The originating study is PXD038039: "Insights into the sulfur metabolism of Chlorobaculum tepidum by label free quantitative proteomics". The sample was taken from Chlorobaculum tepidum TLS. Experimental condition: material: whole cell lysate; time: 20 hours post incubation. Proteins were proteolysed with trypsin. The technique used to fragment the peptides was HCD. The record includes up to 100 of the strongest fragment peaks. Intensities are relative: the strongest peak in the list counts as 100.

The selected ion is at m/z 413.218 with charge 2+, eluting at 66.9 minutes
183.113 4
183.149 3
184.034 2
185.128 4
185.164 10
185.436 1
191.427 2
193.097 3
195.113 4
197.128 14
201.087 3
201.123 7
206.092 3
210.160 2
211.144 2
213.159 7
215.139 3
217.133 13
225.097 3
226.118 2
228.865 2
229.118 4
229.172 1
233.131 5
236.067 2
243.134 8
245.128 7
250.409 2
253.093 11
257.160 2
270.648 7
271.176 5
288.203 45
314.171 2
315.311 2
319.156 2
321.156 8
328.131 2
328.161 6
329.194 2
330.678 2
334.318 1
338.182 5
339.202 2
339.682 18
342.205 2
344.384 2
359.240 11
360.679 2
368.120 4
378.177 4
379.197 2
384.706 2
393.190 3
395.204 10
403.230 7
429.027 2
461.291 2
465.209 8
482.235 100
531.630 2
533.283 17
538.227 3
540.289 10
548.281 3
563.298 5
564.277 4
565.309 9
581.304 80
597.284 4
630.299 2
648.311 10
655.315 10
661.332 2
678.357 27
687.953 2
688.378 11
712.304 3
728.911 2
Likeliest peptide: FPVSGYR
Conf.: firm
Not ruled out: none
Mods: none | Calculated mass: 824.4181 Da | Explained intensity: 51% | Source protein: DNA gyrase subunit A (gyrA, Q8KG27) | Species: Chlorobaculum tepidum | Precursor neutral mass: 824.421 Da | Stretches of unproven order: Y6-R7
Ion assignments:
338.182	y2
395.204	y3
482.235	y4
581.304	y5
678.357	y6
339.682	y6^2
245.128	b2
321.156	y2-NH3
378.177	y3-NH3
465.209	y4-NH3
563.298	y5-H2O
564.277	y5-NH3
661.332	y6-NH3
330.678	y6-H2O^2
217.133	a2
197.128	internal PV